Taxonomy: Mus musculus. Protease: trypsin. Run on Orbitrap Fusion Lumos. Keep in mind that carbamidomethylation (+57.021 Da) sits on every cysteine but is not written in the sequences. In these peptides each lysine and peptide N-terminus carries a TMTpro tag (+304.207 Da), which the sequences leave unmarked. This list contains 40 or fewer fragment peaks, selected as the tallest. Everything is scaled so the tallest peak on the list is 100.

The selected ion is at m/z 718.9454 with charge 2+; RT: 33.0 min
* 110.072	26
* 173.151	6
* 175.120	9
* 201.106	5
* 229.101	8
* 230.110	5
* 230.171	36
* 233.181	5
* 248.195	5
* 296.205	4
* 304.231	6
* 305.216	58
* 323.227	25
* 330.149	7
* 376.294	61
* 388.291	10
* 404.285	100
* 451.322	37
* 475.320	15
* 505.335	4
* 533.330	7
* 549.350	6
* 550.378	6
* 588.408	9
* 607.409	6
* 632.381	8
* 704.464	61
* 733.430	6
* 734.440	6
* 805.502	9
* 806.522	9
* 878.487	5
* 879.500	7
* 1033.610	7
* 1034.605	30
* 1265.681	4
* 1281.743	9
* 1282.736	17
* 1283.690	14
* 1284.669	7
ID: VPMTPGVK
Assignment confidence: high
PTMs: only the fixed ones; Theoretical neutral mass: 1435.8718 Da; Bond coverage: 5 of 7; Taxon: Mus musculus; Precursor neutral mass: 1435.876 Da
Matched peaks:
| m/z | ion |
|---|---|
| 201.106 | internal PM-CO |
| 229.101 | internal PM |
| 305.216 | cleaved tag |
| 330.149 | internal PMT |
| 376.294 | a1 |
| 404.285 | b1 |
| 451.322 | y1 |
| 607.409 | y3 |
| 632.381 | b3 |
| 704.464 | y4 |
| 733.430 | b4 |
| 805.502 | y5 |
| 1033.610 | y7 |